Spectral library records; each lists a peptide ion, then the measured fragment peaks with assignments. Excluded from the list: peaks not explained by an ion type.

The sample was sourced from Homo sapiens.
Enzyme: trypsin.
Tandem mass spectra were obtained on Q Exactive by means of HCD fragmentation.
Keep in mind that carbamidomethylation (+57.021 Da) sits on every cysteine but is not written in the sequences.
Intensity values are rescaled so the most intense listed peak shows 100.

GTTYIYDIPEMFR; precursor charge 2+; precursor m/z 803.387
120.081 48 imm(F)
136.077 64 imm(Y)
175.120 19 y1
227.104 7 internal-PE
242.116 28 b3-H2O
249.162 7 internal-YI-CO
265.120 8 internal-TY
277.155 8 internal-YI
395.195 13 a4
405.178 9 b4-H2O
423.194 8 b4
518.262 20 b5-H2O
679.328 43 y5
792.411 52 y6
907.439 33 y7
1070.502 100 y8
1183.598 48 y9
1346.655 13 y10
P(correct): 99%

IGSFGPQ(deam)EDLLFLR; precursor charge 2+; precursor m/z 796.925
120.082 75 imm(F)
171.114 12 b2
175.120 14 y1
233.166 37 internal-LF-CO
240.136 10 b3-H2O
258.146 21 b3
261.161 16 internal-LF
288.205 7 y2
349.155 10 internal-GSFG
435.276 14 y3
548.358 11 y4
566.311 25 y9^2+
594.819 8 y10^2+
661.448 19 y5
740.393 8 y13^2+
776.468 20 y6
905.513 32 y7
1016.545 7 y8-H2O
1034.560 17 y8
1131.612 78 y9
1188.636 100 y10
1335.714 12 y11
1422.732 6 y12
1479.764 12 y13
P(correct): 99%